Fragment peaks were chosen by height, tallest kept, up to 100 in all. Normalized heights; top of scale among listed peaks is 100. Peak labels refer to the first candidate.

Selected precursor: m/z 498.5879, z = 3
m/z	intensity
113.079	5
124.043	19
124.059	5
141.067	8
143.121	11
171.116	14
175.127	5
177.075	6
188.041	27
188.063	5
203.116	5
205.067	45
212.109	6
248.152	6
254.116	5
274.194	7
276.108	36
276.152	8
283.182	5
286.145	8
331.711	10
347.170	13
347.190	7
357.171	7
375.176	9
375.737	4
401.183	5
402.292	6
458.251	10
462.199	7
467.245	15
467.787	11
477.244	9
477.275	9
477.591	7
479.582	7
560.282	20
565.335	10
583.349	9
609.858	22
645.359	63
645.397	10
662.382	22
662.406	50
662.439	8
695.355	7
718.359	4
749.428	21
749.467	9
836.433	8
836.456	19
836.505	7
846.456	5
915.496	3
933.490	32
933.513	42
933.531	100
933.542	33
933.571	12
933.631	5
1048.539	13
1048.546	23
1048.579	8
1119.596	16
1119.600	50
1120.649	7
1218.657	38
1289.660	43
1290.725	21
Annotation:
ion	m/z
y1 +R	175.127
y2 +V	274.194
y3 +K	402.292
y4 +Y	565.335
y4^2+	283.182
y5 +P	662.406
y5^2+	331.711
y6 +S	749.428
y7 +S	836.456
y8 +P	933.513
y8^2+	467.245
y9 +D	1048.539
y10 +A	1119.596
y10^2+	560.282
y11 +V	1218.657
y11^2+	609.858
y12 +A	1289.660
y12^2+	645.359
y13^3+ +M[+15.9949]	479.582
b2 +GM[+15.9949]	205.067
b3 +A	276.108
b4 +V	375.176
y5-17	645.397
y8-18	915.496
y8-18^2+	458.251
b2-64	141.067
b3-64	212.109
b4-18	357.171
a2	177.075
internal AV-28	143.121
internal AV	171.116
internal VAD	286.145
First choice: GM[+15.9949]AVADPSSPYKVR - 99%
PTMs: oxidation on M2; Monoisotopic mass: 1492.7344 Da; Precursor mass error: +5.0 ppm

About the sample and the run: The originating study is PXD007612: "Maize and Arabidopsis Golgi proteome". Organisms in this study: Arabidopsis thaliana and Zea mays. Protease for the digest: trypsin. Measured on TripleTOF 5600.